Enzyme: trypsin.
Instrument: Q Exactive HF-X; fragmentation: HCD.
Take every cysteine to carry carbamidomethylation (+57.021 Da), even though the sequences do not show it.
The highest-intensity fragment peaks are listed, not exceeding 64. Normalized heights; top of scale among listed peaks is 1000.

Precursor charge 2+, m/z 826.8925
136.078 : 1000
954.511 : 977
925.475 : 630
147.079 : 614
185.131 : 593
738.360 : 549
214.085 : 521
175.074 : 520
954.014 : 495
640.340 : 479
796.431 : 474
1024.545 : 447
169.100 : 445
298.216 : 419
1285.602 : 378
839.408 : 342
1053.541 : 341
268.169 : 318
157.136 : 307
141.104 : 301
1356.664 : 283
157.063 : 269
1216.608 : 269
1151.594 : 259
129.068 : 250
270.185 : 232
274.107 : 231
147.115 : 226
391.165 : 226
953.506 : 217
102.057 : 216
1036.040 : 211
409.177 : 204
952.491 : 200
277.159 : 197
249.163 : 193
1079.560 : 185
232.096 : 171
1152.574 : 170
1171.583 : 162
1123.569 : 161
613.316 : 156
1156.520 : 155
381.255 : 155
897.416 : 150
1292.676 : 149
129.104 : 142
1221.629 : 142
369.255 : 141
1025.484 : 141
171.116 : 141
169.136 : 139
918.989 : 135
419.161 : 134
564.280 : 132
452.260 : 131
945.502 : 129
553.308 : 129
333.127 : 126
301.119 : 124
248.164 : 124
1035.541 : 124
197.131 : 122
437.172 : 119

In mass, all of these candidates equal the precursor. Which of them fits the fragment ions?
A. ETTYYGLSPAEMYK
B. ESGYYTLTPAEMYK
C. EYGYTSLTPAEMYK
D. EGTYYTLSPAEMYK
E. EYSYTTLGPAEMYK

B.

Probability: 99%
Annotation: a1+ 102.057; y1-H2O+ 129.104; Imm-Y 136.078; y1+ 147.115; b3+ 274.107; a4+ 409.177; b4-H2O+ 419.161; b4+ 437.172; y6+ 738.360; y7+ 839.408; b8-H2O+ 897.416; y8+ 952.491; y9+ 1053.541; y10+ 1216.608
Another precursor seems to contribute: ALIANM[Oxidation]VEGVSTGFTK [z=2] - b2+ 185.131; y2+ 248.164; b3+ 298.216; b4+ 369.255; y4+ 452.260; y5+ 553.308; y6+ 640.340; y8+ 796.431; y9+ 925.475; y10+ 1024.545; y11+ 1171.583; y13+ 1356.664